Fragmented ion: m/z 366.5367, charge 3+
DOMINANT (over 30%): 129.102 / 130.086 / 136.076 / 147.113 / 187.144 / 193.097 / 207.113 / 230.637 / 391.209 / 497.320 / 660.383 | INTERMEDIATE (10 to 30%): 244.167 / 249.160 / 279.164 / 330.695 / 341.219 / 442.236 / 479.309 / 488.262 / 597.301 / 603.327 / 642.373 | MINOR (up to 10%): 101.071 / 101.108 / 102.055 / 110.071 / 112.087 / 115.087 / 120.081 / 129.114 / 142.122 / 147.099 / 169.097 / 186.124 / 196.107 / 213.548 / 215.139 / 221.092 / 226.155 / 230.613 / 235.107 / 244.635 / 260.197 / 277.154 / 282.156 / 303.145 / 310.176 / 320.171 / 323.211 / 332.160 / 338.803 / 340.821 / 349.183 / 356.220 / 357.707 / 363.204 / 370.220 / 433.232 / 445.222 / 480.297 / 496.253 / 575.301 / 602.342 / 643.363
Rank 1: TITGKTFSSR
Confidence: highly likely
Other possibilities: n/a
Modified residues: none
Error: +0.5 ppm
Explained intensity: 12%
Cleavages seen: 5 of 9
Species: Mus musculus
Precursor neutral mass: 1096.588 Da
Order not shown by the fragments: T1-I2, T3-G4, S8-R10
Identified fragments: 187.144 a(2) | 597.301 y(5) | 442.236 y(8)++ | 120.081 immonium F | 496.253 y(4) | 332.160 y(3)-NH3 | 363.204 y(6)++ | 349.183 y(3) | 215.139 b(2) | 112.087 immonium R-NH3 | 101.108 immonium K | 433.232 y(8)-H2O++ | 129.114 immonium R

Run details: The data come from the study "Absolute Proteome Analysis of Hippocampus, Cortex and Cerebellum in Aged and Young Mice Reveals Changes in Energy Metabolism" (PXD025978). The sample was obtained from Mus musculus. Conditions of this sample: strain: C57BL/10J; extract: SDS lysate, MED FASP LysC and trypsin digest. Enzyme used for proteolysis: trypsin. Fragmentation: HCD; instrument: Q Exactive HF.